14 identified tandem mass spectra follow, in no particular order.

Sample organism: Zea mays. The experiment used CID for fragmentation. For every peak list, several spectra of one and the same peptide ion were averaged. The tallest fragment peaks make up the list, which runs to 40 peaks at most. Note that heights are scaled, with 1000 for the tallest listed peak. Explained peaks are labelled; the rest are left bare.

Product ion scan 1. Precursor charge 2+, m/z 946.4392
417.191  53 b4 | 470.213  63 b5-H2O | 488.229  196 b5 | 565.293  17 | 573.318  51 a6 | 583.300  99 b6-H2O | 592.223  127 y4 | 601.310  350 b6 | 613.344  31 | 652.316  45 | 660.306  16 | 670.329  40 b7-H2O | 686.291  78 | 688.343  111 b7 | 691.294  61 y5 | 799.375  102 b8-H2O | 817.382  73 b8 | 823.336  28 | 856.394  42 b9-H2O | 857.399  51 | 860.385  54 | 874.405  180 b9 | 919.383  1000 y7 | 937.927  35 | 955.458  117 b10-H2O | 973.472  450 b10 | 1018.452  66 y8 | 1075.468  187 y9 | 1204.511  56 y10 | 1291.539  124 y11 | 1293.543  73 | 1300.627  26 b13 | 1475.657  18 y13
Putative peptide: STVEAISEGVPMVC(cam)C(cam)PR - almost certain

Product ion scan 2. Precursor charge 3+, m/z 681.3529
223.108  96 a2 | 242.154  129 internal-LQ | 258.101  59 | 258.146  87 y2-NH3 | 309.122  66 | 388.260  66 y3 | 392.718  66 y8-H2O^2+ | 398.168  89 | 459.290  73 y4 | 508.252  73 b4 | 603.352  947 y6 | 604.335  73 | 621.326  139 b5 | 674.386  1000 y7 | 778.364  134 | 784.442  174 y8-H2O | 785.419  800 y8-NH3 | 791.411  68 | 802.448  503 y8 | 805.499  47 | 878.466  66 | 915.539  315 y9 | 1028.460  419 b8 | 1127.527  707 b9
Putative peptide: SYKEIYDEVLQAGSALQK - almost certain

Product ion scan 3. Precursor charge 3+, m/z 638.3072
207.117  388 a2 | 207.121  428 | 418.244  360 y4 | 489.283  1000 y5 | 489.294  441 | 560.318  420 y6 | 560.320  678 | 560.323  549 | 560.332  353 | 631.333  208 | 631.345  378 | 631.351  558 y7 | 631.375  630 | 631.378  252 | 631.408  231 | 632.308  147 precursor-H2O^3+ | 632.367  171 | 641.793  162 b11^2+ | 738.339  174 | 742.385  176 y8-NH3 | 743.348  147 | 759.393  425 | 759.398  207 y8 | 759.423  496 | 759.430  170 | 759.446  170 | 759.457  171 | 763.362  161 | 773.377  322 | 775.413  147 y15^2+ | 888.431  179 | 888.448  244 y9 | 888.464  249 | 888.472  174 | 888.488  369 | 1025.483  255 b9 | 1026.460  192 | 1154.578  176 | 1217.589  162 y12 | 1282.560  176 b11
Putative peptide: SFEM(ox)GKETVEQAAAATAR - highly likely

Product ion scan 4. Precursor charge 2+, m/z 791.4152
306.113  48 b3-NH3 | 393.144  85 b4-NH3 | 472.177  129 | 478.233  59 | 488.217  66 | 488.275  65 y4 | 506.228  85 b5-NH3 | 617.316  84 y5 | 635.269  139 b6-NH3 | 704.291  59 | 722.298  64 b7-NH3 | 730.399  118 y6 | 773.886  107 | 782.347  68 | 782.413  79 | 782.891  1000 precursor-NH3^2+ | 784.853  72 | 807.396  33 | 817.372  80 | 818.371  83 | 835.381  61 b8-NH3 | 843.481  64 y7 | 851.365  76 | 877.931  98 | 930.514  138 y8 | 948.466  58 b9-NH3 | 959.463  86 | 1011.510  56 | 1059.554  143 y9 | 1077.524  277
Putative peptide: QHGSIESILENLNK - highly likely

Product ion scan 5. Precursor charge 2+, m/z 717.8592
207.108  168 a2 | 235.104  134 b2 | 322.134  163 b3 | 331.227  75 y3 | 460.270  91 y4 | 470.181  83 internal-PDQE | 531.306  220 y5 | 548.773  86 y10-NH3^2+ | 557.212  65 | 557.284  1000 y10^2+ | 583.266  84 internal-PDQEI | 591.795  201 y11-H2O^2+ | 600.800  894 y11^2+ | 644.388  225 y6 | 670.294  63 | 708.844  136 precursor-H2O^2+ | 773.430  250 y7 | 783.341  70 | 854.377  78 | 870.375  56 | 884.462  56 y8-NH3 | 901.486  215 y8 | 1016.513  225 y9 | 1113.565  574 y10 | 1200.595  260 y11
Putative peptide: SFSPDQEIAEALK - almost certain

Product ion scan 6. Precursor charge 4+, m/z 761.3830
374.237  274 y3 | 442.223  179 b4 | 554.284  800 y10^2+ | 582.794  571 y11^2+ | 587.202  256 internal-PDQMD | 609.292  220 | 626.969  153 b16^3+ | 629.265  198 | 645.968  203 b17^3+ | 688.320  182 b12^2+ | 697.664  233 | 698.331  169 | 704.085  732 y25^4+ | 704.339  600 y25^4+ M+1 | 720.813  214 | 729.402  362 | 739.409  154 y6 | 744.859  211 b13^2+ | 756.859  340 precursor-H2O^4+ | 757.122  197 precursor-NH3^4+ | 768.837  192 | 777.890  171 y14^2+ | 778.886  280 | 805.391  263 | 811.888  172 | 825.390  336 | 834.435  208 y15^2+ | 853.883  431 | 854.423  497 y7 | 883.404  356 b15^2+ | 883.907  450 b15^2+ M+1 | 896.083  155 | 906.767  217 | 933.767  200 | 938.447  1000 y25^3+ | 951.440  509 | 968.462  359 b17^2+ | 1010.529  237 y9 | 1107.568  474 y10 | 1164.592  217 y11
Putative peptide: TKPDQMDAITHHIYNLGPGVDDHLVQK - highly likely

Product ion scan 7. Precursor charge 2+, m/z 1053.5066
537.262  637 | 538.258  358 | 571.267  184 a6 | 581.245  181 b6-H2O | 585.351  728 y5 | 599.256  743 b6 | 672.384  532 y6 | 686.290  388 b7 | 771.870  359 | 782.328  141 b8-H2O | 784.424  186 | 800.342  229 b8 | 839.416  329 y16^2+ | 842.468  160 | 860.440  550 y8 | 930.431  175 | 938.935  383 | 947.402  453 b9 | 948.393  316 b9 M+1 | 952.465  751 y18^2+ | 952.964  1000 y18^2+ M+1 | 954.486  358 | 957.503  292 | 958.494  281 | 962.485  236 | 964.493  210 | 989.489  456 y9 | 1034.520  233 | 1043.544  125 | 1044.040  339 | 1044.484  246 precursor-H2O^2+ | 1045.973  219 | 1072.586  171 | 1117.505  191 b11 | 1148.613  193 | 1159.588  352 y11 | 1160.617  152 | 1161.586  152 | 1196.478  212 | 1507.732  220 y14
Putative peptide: SDPEGLSNFGIEGMSPELVK - almost certain

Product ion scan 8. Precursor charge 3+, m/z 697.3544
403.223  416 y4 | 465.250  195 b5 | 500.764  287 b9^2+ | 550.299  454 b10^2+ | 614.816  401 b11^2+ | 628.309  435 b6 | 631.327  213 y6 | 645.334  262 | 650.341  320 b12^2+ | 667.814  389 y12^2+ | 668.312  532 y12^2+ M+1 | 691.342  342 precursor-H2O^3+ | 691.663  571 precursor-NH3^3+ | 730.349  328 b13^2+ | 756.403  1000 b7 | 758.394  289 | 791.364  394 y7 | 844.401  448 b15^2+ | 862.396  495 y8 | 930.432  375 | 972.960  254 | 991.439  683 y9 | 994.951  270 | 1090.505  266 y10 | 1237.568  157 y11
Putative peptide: RPPGGYKPFVEAC(cam)IDAGQK - almost certain

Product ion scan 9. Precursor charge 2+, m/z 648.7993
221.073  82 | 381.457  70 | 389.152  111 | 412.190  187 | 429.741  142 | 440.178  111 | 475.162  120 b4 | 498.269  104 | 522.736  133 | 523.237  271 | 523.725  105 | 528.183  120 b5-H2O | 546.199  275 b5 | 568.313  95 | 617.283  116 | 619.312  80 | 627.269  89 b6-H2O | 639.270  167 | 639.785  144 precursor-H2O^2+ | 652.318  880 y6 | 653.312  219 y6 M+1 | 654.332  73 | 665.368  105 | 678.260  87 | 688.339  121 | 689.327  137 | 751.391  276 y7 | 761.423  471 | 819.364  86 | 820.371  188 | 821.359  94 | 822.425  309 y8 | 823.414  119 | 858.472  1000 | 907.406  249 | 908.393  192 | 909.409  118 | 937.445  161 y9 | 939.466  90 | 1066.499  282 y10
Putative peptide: TEEDAVTTSSTR - highly likely

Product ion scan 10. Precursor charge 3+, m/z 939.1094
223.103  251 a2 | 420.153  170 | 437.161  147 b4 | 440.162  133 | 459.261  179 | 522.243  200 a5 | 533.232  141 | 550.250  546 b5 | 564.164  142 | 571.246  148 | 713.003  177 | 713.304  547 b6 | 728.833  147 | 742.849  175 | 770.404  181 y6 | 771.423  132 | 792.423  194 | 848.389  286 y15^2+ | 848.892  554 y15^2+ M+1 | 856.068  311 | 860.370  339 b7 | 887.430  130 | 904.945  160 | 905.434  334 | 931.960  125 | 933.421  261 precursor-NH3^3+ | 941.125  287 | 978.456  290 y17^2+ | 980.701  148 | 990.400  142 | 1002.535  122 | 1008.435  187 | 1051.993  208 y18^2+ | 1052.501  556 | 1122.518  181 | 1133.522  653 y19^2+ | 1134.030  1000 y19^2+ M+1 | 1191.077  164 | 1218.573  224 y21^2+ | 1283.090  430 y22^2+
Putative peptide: SYEGLYFFLGSYLSSSEDPEIHFK - highly likely

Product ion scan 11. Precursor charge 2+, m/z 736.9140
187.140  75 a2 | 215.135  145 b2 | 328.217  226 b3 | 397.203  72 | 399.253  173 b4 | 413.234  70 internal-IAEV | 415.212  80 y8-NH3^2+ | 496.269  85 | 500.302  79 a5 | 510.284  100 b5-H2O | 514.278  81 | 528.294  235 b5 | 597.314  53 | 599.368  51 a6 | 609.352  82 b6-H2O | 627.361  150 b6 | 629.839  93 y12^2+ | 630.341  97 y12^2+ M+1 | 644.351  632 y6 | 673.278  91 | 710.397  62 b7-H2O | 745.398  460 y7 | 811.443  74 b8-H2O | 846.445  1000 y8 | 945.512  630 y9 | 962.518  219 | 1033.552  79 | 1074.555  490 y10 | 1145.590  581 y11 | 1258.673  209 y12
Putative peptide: TIIAEVTTPSLAEK - almost certain

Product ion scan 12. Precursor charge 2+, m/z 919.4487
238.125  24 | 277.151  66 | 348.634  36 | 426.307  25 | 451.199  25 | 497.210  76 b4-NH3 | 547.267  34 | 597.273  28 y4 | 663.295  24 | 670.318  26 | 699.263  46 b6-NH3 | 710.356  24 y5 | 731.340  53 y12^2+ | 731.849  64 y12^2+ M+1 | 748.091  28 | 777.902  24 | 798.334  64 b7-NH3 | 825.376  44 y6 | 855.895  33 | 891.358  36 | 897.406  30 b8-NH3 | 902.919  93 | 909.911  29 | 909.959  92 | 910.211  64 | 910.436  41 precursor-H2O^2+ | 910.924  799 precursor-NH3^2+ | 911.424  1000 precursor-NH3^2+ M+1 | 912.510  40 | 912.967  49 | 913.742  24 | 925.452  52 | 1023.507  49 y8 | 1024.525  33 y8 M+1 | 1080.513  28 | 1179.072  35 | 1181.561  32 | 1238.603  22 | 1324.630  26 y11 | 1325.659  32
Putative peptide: QTFHSDVVVDIVC(cam)YR - highly likely

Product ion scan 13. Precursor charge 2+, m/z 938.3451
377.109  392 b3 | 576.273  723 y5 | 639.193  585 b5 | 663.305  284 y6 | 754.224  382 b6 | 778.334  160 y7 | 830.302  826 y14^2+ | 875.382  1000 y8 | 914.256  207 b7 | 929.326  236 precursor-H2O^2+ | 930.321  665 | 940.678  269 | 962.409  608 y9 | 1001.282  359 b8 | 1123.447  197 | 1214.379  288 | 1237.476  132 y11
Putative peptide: SEC(cam)FDDC(cam)SPDSPSNMK - almost certain

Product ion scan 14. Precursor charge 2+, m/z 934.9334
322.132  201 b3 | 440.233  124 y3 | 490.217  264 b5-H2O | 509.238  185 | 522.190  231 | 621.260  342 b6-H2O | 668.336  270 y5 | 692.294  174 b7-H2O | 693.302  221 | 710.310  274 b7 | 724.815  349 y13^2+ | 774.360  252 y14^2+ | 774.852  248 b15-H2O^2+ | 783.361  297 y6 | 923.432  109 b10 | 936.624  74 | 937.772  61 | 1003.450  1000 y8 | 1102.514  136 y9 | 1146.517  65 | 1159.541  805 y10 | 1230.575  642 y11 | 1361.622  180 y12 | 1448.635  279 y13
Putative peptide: SSFVSMAGVGYDLDHQR - almost certain